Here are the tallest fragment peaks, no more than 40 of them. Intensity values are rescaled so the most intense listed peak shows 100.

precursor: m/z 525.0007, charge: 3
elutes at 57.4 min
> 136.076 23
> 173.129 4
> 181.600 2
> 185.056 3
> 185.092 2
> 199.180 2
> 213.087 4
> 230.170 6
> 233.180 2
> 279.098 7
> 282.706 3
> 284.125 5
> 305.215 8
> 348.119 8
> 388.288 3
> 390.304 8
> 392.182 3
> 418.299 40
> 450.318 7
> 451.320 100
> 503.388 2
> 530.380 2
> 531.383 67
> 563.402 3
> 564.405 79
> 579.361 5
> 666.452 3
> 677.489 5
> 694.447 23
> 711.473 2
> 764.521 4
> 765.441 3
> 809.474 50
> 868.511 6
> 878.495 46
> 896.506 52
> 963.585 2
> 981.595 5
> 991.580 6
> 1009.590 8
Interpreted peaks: 451.320: y1, 564.405: y2, 282.706: y2²⁺, 677.489: y3, 764.521: y4, 418.299: b1, 531.383: b2, 694.447: b3, 809.474: b4, 896.506: b5, 1009.590: b6, 878.495: b5-H2O, 991.580: b6-H2O, 390.304: a1, 503.388: a2, 666.452: a3, 868.511: a5, 981.595: a6, 279.098: int(YD), 392.182: int(LYD), 136.076: imm. Y, 305.215: cleaved tag
Proposed peptide: [TMTpro]-ILYDSLLK[TMTpro], very strong, 99%
Modifications: a TMTpro tag on the N-terminus and a TMTpro tag on K8; Elemental formula: C62[13C]14H127N11[15N]4O19; Bonds covered: 7 of 7; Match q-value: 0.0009; Taxon: Mus musculus; Measured neutral mass: 1571.980 Da; Order not shown by the fragments: none

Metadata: The sample under study is from Mus musculus. Sample conditions: multiplex: pooled TMTpro-16plex channels of mixed experimental conditions. Cleaved with trypsin. Spectra were recorded on Orbitrap Eclipse using HCD fragmentation.